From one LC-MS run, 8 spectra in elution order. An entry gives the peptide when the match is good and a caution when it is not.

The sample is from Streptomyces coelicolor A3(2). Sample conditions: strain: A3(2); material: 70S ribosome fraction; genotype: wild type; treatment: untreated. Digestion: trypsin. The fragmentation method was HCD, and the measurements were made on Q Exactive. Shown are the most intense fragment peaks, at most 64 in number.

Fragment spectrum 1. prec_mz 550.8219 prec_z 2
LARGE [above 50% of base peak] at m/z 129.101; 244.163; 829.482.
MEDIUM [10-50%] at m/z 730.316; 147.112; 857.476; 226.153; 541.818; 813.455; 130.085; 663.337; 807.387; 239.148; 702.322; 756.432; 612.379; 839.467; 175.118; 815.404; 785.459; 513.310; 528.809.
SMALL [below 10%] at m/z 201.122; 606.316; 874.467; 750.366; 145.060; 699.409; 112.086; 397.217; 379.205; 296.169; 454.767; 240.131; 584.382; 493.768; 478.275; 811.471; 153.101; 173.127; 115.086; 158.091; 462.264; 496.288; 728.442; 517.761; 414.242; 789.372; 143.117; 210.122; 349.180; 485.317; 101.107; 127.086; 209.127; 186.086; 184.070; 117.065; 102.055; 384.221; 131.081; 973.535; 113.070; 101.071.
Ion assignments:
147.112,y1
244.163,y2
414.242,b3
513.310,b4
612.379,b5
699.409,b6
756.432,b7
857.476,b8
130.085,y1-NH3
226.153,y2-H2O
384.221,y4-H2O
296.169,b2-NH3
397.217,b3-NH3
496.288,b4-NH3
839.467,b8-H2O
129.101,a1
485.317,a4
584.382,a5
829.482,a8
541.818,precursor-H2O²⁺
117.065,internal-SG-CO
145.060,internal-SG
173.127,internal-TV-CO
201.122,internal-TV
101.107,Imm-K
112.086,Imm-R-NH3
Putative peptide: [+57.0215]-VRTVVSGTPK - medium, 70%

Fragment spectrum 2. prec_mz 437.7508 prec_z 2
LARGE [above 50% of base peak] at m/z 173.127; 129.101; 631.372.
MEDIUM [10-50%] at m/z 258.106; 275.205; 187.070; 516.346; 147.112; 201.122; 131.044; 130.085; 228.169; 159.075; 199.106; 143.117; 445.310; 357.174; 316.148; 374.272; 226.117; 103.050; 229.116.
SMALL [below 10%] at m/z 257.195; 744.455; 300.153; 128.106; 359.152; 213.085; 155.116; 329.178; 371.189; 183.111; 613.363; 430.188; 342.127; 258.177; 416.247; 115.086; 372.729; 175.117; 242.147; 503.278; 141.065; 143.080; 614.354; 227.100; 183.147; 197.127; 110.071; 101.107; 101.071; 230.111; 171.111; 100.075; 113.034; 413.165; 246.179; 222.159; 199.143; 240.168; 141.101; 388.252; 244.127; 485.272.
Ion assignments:
147.112,y1
275.205,y2
374.272,y3
445.310,y4
516.346,y5
631.372,y6
744.455,y7
372.729,y7²⁺
131.044,b1
244.127,b2
359.152,b3
430.188,b4
129.101,y1-H2O
130.085,y1-NH3
257.195,y2-H2O
258.177,y2-NH3
613.363,y6-H2O
226.117,b2-H2O
103.050,a1
242.147,internal-AAV
258.106,internal-DAA
300.153,internal-LDA
357.174,internal-DAAV
371.189,internal-LDAA
101.107,Imm-K
Putative peptide: [+43.0058]-SLDAAVKK - fairly high, 85%
Precursor error: -5.6 ppm; Intensity explained: 58%

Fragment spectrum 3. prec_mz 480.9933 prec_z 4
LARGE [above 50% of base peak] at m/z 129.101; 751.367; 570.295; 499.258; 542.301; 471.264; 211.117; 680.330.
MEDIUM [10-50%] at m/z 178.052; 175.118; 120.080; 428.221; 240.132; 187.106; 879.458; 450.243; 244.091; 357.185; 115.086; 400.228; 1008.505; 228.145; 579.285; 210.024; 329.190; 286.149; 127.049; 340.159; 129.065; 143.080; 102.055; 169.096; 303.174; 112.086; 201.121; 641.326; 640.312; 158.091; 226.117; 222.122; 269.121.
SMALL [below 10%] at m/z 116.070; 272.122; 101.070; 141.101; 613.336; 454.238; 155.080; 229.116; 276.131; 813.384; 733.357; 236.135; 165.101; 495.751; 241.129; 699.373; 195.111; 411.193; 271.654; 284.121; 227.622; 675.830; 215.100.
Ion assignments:
175.118,y1
303.174,y2
450.243,y3
579.285,y4
680.330,y5
751.367,y6
879.458,y7
1008.505,y8
640.312,y11²⁺
675.830,y12²⁺
228.145,b2
357.185,b3
428.221,b4
499.258,b5
570.295,b6
641.326,b7
813.384,b9
158.091,y1-NH3
286.149,y2-NH3
733.357,y6-H2O
495.751,y8-H2O²⁺
211.117,b2-NH3
340.159,b3-NH3
411.193,b4-NH3
241.129,b5-H2O²⁺
329.190,a3
400.228,a4
471.264,a5
542.301,a6
613.336,a7
115.086,internal-AA-CO
129.065,internal-AG
143.080,internal-AA
187.106,internal-DV-CO
201.121,internal-VE-CO
215.100,internal-DV
229.116,internal-VE
244.091,internal-AGD
272.122,internal-EAA
276.131,internal-FQ
101.070,Imm-Q
102.055,Imm-E
112.086,Imm-R-NH3
120.080,Imm-F
Putative peptide: AREAAAAGDVEKATEFQR picked at isotope +1 - high, 99%
Intensity explained: 76%

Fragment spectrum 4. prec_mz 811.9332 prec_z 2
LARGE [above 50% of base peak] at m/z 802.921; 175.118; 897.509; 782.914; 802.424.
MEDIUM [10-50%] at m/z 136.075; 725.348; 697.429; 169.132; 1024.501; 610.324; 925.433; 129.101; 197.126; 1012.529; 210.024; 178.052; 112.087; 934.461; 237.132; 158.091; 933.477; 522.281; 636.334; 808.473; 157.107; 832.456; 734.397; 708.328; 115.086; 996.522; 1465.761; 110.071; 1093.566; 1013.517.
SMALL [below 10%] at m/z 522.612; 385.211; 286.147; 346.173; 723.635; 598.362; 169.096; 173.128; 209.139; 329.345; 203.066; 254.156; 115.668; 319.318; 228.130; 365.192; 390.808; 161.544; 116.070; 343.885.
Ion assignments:
175.118,y1
598.362,y6
697.429,y7
897.509,y9
1012.529,y10
1465.761,y14
254.156,b2
610.324,b5
725.348,b6
925.433,b8
1024.501,b9
157.107,y1-H2O
158.091,y1-NH3
286.147,y3-NH3
385.211,y4-NH3
808.473,y8-H2O
237.132,b2-NH3
365.192,b3-NH3
708.328,b6-NH3
802.424,precursor-H2O²⁺
802.921,precursor-NH3²⁺
169.132,internal-VP-CO
197.126,internal-VP
228.130,internal-VGA
112.087,Imm-R-NH3
Putative peptide: RPQLDDAEVPVVGAR picked at isotope +1 - high, 99%
Intensity explained: 63%

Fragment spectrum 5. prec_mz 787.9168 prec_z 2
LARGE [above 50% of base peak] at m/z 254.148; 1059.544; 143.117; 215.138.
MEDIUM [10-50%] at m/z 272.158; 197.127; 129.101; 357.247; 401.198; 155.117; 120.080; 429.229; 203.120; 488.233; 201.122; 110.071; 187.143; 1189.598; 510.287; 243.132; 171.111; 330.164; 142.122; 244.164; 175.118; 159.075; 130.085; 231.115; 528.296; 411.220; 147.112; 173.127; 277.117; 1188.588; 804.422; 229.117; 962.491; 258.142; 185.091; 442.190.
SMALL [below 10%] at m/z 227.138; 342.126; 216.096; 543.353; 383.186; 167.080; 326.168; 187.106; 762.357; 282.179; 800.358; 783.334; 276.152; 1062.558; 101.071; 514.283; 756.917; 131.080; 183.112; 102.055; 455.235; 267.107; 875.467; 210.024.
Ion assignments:
147.112,y1
804.422,y7
875.467,y8
962.491,y9
1059.544,y10
1188.588,y11
215.138,b2
272.158,b3
514.283,b5
129.101,y1-H2O
130.085,y1-NH3
429.229,y8-H2O²⁺
197.127,b2-H2O
254.148,b3-H2O
187.143,a2
244.164,a3
216.096,internal-SAG
401.198,internal-TGIE
442.190,internal-PSAGE
102.055,Imm-E
1189.598,y11 13C
Putative peptide: ITGIEPSAGEMNLLK picked at isotope +2 - high, 99%
Intensity explained: 47%

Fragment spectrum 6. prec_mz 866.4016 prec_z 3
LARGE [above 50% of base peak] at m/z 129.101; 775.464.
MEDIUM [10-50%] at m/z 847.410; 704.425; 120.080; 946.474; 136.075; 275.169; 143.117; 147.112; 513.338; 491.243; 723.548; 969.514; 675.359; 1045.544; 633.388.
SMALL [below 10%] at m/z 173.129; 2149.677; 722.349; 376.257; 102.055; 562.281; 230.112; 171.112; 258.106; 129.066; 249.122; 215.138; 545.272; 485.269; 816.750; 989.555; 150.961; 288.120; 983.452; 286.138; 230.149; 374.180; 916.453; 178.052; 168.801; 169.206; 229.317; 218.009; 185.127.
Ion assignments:
147.112,y1
275.169,y3
491.243,y5
562.281,y6
675.359,y7
847.410,y9
946.474,y10
1045.544,y11
171.112,b2
129.101,y1-H2O
545.272,b5-H2O
143.117,a2
286.138,internal-GDL
102.055,Imm-E
136.075,Imm-Y
Putative peptide: GLTQYDEDENGNLTVVGDLATDAGK picked at isotope +2 - low, 40%; else GLTQYDEDEN[+0.9840]GNLTVVGDLATDAGK picked at isotope +1 - very low, 35%; else GLTQYDEDENGN[+0.9840]LTVVGDLATDAGK picked at isotope +1 - very low, 10%
Either deamidation, or the instrument picked a heavier isotope.

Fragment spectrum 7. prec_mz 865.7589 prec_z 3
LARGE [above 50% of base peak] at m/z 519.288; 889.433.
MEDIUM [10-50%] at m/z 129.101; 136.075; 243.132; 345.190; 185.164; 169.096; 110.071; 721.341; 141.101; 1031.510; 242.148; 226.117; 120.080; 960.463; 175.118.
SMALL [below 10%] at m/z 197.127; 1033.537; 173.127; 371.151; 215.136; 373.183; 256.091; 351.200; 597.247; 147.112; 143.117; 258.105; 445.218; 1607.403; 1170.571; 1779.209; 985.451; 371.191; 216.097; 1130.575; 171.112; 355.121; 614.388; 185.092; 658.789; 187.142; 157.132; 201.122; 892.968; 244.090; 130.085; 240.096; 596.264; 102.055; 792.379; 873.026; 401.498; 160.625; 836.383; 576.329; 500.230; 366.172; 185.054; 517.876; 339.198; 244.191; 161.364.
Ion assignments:
147.112,y1
351.200,y3
519.288,y5
721.341,y7
792.379,y8
889.433,y9
445.218,y9²⁺
960.463,y10
1031.510,y11
1130.575,y12
242.148,b3
371.191,b4
500.230,b5
985.451,b10
129.101,y1-H2O
130.085,y1-NH3
597.247,b6-H2O
141.101,internal-AP-CO
143.117,internal-VA-CO
169.096,internal-AP
171.112,internal-VA
187.142,internal-TI-CO
197.127,internal-TI-H2O
215.136,internal-TI
226.117,internal-PAG
243.132,internal-LE
244.090,internal-N[+0.9840]GA
339.198,internal-VAAP
371.151,internal-PASD
373.183,internal-PAGF
102.055,Imm-E
120.080,Imm-F
136.075,Imm-Y
Putative peptide: GALEEN[+0.9840]GALEYTTIVAAPASDPAGFK picked at isotope +2 - fairly high, 85%
Intensity explained: 69%

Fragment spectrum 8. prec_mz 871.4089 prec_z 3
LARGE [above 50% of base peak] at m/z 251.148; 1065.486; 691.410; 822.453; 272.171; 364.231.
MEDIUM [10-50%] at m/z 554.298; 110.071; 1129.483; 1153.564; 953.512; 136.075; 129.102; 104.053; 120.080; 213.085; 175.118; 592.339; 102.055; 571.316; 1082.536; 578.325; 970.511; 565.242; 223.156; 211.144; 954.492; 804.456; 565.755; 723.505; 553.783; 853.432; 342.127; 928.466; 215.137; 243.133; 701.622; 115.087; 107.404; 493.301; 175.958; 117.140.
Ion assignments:
175.118,y1
272.171,y2
554.298,y5
1129.483,y10
565.242,y10²⁺
251.148,b2
364.231,b3
592.339,b5
691.410,b6
822.453,b7
1082.536,b9
1153.564,b10
1065.486,y10-CH4SO
804.456,b7-H2O
223.156,a2
213.085,internal-PD
342.127,internal-PDE
102.055,Imm-E
104.053,Imm-M
110.071,Imm-H
Putative peptide: LHILDVMMEAIDTPDEM[+15.9949]SPNAPR picked at isotope +1 - high, 98%
Intensity explained: 68%